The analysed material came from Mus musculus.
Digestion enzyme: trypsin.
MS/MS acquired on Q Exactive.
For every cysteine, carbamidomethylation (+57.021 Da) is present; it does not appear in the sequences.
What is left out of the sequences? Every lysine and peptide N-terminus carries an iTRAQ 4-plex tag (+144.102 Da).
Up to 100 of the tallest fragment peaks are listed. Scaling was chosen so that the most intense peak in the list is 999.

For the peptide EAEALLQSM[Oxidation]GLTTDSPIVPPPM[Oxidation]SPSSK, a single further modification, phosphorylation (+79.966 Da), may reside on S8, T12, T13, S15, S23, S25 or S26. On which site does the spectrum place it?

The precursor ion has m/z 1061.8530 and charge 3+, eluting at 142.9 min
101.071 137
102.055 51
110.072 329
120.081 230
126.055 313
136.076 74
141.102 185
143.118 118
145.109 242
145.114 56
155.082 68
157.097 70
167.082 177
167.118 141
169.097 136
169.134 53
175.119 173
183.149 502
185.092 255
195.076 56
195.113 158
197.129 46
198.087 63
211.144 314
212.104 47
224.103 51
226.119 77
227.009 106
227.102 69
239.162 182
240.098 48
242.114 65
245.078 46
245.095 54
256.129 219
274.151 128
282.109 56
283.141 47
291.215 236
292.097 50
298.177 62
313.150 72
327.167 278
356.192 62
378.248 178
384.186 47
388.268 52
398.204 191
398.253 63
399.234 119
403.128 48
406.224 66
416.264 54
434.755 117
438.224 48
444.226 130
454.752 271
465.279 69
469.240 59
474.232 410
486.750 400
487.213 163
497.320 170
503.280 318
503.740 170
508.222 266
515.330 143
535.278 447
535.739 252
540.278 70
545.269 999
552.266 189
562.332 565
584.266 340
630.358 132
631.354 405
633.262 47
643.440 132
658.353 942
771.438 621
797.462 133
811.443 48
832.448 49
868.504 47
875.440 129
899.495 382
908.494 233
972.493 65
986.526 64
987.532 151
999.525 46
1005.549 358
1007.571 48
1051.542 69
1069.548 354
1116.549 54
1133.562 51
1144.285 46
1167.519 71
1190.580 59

y3 at 465.279 and y4 at 562.332 will fit S23 but will not fit S25. It is S23, and not S26, that fits y2 at 378.248, y3 at 465.279 and y4 at 562.332. S23, not S15, is consistent with y7^2 at 487.213, y8^2 at 535.739 and y9^2 at 584.266. Site = S23; peptide = EAEALLQSM[Oxidation]GLTTDSPIVPPPM[Oxidation]S[Phospho]PSSK.

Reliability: near certain
Assigned peaks: 101.071 immonium Q; 102.055 immonium E; 145.109 cleaved tag; 157.097 int. SP-CO; 167.082 int. SP-H2O; 167.118 int. PP-CO; 169.134 int. VP-CO; 183.149 int. PI-CO; 185.092 int. SP; 195.113 int. PP; 197.129 int. VP; 211.144 int. PI; 245.095 int. PM[Oxidation]; 274.151 b1; 291.215 y1; 292.097 int. SM[Oxidation]G; 298.177 int. SPI; 378.248 y2; 438.224 y7-H3PO4^2; 465.279 y3; 474.232 b3; 486.750 y8-H3PO4^2; 487.213 y7^2; 503.740 y8-CH4SO^2; 535.278 y9-H3PO4^2; 535.739 y8^2; 545.269 b4; 552.266 y9-CH4SO^2; 562.332 y4; 584.266 y9^2; 630.358 a5; 631.354 y5-H3PO4; 658.353 b5; 771.438 b6; 875.440 y7-H3PO4; 899.495 b7; 972.493 y8-H3PO4; 986.526 b8; 1069.548 y9-H3PO4; 1133.562 b9; 1167.519 y9; 1190.580 b10